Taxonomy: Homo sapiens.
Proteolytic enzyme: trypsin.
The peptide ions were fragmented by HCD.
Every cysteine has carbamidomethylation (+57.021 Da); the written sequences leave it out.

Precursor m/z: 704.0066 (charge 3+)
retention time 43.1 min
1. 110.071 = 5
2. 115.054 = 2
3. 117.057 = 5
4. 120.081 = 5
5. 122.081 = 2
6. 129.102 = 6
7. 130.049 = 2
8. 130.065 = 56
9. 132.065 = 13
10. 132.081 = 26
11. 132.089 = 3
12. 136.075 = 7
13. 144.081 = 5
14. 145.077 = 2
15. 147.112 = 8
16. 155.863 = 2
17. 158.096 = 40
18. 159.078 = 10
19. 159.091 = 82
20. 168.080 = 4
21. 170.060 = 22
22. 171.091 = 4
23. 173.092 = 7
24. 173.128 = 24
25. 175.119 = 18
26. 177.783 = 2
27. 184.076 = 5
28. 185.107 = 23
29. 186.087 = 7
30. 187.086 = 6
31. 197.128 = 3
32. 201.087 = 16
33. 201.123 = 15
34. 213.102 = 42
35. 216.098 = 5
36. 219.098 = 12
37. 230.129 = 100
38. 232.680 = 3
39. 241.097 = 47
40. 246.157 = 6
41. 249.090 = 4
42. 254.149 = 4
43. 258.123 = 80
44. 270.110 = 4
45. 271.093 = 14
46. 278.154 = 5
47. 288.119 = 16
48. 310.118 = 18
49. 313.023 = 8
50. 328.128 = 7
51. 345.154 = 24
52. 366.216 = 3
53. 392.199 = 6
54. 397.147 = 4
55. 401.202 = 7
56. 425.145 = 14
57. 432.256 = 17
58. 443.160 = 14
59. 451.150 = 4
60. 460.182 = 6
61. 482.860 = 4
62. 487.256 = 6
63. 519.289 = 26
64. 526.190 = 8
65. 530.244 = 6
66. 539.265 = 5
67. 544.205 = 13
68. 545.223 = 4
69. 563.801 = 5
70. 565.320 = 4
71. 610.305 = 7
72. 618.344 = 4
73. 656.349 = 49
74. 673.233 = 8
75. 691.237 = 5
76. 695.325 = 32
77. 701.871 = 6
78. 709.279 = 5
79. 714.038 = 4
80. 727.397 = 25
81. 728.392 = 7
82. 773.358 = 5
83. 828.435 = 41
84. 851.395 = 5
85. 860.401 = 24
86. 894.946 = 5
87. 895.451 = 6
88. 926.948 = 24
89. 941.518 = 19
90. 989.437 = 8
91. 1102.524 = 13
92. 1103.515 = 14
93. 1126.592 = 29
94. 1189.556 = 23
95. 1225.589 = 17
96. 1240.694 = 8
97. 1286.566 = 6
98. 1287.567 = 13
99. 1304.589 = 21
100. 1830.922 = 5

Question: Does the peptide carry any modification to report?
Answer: Yes (oxidation on M6).

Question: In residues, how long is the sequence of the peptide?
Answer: 19 residues long.

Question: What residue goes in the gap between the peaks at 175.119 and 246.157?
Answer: They sit 71.038 apart, and that matches alanine (A) (residue mass 71.037).

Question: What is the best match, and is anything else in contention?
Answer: WASDTM[Oxidation]YLGQLTAHSSVAR - near certain, 99%

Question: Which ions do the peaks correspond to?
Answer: 175.119: y1 +R, 246.157: y2 +A, 432.256: y4 +SV, 519.289: y5 +S, 656.349: y6 +H, 828.435: y8 +TA, 941.518: y9 +L, 1126.592: y11 +GQ, 563.801: y11²⁺, 701.871: y13²⁺ +YL, 926.948: y17²⁺, 258.123: b2 +WA, 345.154: b3 +S, 460.182: b4 +D, 894.946: y17-CH4SO²⁺, 230.129: a2, 451.150: int. SDTM[Oxidation], 110.071: H immonium, 136.075: Y immonium, 159.091: W immonium, 895.451: y17-CH4SO²⁺+i

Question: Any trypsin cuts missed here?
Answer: Missed sites: 0.

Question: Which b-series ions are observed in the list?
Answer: b2, b3 and b4.